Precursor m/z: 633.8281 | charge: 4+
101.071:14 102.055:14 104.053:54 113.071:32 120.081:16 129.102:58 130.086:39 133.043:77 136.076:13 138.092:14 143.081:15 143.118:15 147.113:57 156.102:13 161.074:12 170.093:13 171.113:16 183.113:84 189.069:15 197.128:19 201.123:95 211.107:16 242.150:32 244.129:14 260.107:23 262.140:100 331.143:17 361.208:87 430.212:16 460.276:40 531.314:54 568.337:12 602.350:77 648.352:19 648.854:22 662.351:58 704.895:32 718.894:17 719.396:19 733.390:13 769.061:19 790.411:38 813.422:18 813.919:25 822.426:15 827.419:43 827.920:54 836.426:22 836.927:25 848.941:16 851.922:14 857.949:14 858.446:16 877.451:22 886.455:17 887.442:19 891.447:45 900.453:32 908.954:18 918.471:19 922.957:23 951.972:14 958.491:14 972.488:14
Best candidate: EVC[Carbamidomethyl]TVVARRAAQLC[Carbamidomethyl]GAGMAAVVDK
Chance of being right: 90%
PTMs: carbamidomethylation on C3 and carbamidomethylation on C14
Elemental formula: C104H182N34O33S3
Calculated mass: 2531.2771 Da
Precursor error: +2.5 ppm
Cleavages seen: 10 of 23
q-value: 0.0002
From protein: Hexokinase-2 (Hk2, O08528)
Species: Mus musculus
Neutral mass: 2531.283 Da
What each peak is: 101.07: imm(Q), 102.06: a1, 104.05: imm(M), 129.10: y1-H2O, 130.09: y1-NH3, 133.04: imm(C(cam)), 143.08: internal AA, 143.12: internal VA-CO, 147.11: y1, 161.07: internal GM-CO, 171.11: internal VA, 189.07: internal GM, 201.12: a2, 211.11: b2-H2O, 242.15: internal QL, 244.13: y2-H2O, 260.11: internal VC[Carbamidomethyl], 262.14: y2, 331.14: internal LC[Carbamidomethyl]G, 361.21: y3, 460.28: y4, 531.31: y5, 602.35: y6, 662.35: b12-H2O^2, 718.89: b13-H2O^2, 719.40: b13-H2O^2 13C, 733.39: y7, 790.41: y8, 827.42: b15-H2O^2, 827.92: b15-H2O^2 13C, 836.43: b15^2, 836.93: b15^2 13C, 891.45: b17-H2O^2, 900.45: b17^2, 918.47: y10

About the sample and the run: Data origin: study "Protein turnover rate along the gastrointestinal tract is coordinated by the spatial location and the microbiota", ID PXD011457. Sample organism: Mus musculus. The protein sample was treated with trypsin for digestion. The technique used to fragment the peptides was HCD.